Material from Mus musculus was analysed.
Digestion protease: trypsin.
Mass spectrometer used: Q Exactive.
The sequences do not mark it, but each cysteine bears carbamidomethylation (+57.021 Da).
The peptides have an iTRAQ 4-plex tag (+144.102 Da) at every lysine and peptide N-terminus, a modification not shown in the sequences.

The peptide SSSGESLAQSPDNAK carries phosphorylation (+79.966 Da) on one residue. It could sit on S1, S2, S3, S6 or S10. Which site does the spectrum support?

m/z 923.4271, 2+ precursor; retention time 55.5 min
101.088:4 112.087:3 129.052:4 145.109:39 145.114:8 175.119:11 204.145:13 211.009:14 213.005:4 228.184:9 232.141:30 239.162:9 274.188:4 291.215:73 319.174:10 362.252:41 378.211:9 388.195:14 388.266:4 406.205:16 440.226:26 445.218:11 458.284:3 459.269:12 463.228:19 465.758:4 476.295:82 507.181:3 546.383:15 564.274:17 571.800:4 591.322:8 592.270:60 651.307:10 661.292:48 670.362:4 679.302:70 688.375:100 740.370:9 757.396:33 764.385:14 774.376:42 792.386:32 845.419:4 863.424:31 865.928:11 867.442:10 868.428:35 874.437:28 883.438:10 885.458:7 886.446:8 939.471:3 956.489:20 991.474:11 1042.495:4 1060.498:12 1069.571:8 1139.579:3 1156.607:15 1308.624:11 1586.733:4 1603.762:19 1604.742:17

Placement on S10 fits b6 at 679.302, b7 at 792.386 and b8 at 863.424; placement on S6 does not. S10, not S3, is consistent with b5 at 592.270, b6 at 679.302 and b7 at 792.386. b5 at 592.270, b6 at 679.302 and b7 at 792.386: consistent with S10, not with S2. The modification is on S10: SSSGESLAQS[+79.9663]PDNAK.

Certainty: 99%
Ion assignments: 145.109: cleaved tag | 204.145: a1 | 232.141: b1 | 274.188: y1-NH3 | 291.215: y1 | 319.174: b2 | 362.252: y2 | 378.211: a3 | 388.195: b3-H2O | 406.205: b3 | 445.218: b4-H2O | 458.284: y3-H2O | 459.269: y3-NH3 | 463.228: b4 | 476.295: y3 | 564.274: a5 | 591.322: y4 | 592.270: b5 | 651.307: a6 | 661.292: b6-H2O | 670.362: y5-H2O | 679.302: b6 | 688.375: y5 | 757.396: y6-H3PO4 | 774.376: b7-H2O | 792.386: b7 | 845.419: b8-H2O | 863.424: b8 | 874.437: p-H3PO4++ | 885.458: y7-H3PO4 | 956.489: y8-H3PO4 | 991.474: b9 | 1060.498: b10-H3PO4 | 1069.571: y9-H3PO4 | 1156.607: y10-H3PO4